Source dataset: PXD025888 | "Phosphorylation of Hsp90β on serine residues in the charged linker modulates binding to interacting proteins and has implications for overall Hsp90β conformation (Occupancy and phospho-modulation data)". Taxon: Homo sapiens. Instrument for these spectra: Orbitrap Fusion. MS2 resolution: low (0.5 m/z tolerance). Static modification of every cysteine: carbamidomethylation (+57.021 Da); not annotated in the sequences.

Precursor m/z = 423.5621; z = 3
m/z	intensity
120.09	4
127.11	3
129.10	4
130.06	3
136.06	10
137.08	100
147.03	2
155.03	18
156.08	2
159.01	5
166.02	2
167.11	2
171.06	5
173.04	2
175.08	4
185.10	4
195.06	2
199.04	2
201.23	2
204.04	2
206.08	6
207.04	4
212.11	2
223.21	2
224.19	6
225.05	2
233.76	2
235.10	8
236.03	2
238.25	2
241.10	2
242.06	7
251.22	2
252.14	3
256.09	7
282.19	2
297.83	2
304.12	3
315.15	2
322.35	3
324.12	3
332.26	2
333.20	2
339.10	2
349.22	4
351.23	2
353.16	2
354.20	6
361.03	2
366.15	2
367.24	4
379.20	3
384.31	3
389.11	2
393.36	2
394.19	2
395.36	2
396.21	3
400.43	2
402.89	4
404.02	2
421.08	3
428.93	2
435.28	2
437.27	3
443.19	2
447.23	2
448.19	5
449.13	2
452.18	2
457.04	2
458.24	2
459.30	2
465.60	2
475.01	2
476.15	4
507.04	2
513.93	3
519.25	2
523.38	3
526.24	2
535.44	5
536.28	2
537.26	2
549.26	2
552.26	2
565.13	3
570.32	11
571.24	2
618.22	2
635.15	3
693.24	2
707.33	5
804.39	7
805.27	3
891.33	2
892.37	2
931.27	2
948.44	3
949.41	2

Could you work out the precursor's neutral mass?
1267.664 Da, obtained as 3 × (m/z − 1.00728).

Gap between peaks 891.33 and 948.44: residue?
The residue matching the gap of 57.11 is glycine (G), residue mass 57.02.

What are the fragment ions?
137.08 -> y1-H2O | 155.03 -> y1 | 159.01 -> W immonium | 206.08 -> b2-H2O | 256.09 -> y2 | 304.12 -> b3-NH3 | 354.20 -> y5++ | 570.32 -> y4 | 571.24 -> y4 13C | 707.33 -> y5 | 804.39 -> y6 | 805.27 -> y6 13C | 891.33 -> y7 | 948.44 -> y8 | 949.41 -> y8 13C

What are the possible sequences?
SK(+8)PGSPHWQTK(+8)
Est. probability: 99%

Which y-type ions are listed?
y1, y2, y4, y5, y6, y7 and y8.